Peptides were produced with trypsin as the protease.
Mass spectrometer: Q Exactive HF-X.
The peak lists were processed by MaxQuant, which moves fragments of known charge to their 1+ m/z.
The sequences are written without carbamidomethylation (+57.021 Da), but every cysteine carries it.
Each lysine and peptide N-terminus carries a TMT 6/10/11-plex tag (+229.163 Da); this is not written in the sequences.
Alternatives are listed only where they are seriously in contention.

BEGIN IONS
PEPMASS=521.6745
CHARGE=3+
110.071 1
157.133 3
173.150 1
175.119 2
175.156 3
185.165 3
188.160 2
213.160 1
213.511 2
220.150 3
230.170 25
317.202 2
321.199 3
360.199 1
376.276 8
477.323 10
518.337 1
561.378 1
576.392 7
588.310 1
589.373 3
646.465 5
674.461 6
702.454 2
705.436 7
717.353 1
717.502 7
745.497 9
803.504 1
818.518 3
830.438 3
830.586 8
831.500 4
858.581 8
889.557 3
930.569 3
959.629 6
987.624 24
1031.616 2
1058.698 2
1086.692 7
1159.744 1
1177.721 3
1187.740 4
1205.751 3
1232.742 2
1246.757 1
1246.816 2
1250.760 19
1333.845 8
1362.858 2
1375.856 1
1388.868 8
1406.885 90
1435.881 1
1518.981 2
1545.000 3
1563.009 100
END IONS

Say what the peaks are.
376.276 y1, 477.323 y2, 576.392 y3, 705.436 y4, 818.518 y5, 889.557 y6, 1246.816 y7, 317.202 b1, 674.461 b2, 745.497 b3, 858.581 b4, 987.624 b5, 1086.692 b6, 1187.740 b7, 646.465 a2, 717.502 a3, 830.586 a4, 959.629 a5, 1058.698 a6, 1159.744 a7, 1563.009 p, 230.170 intact tag

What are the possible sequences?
{"SKALEVTK": "near certain, 99%"}

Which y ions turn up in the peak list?
y1, y2, y3, y4, y5, y6 and y7.

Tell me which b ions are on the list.
b1, b2, b3, b4, b5, b6 and b7.

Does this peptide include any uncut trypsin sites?
1 skipped, after K2.